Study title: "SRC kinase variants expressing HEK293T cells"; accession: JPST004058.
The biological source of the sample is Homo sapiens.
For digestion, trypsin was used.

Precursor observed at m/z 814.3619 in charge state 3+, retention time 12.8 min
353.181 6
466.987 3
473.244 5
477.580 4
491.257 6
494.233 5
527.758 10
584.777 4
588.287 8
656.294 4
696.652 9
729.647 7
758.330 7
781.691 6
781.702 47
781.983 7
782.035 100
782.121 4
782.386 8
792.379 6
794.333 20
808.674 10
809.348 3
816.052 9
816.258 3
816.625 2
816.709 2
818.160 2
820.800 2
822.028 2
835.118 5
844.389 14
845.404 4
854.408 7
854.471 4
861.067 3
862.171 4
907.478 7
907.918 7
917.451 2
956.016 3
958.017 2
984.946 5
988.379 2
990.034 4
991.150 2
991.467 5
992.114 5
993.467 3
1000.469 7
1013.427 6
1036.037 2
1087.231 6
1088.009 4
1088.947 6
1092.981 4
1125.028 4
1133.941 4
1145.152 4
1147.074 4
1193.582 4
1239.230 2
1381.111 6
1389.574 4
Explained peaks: [(491.257, "y5"), (854.408, "y8 +PEH"), (584.777, "y11^2 +DAQ"), (844.389, "y15^2"), (1013.427, "y19^2"), (473.244, "b6"), (988.379, "b11"), (794.333, "b16^2"), (656.294, "b9-H3PO4"), (588.287, "b13-H3PO4^2"), (781.702, "precursor-H3PO4^3"), (808.674, "precursor-NH3^3"), (782.035, "precursor-H3PO4^3 13C")]
Putative peptide: GLSSAGGGS[Phospho]PHREDAQPEHSASAR, probability 0.80; GLSS[Phospho]AGGGSPHREDAQPEHSASAR, probability 0.05; something unlisted, probability 0.15
From protein: Transcription factor IIIB 90 kDa subunit (BRF1, Q92994) | Protein positions: 545-568 | Precursor neutral mass: 2440.064 Da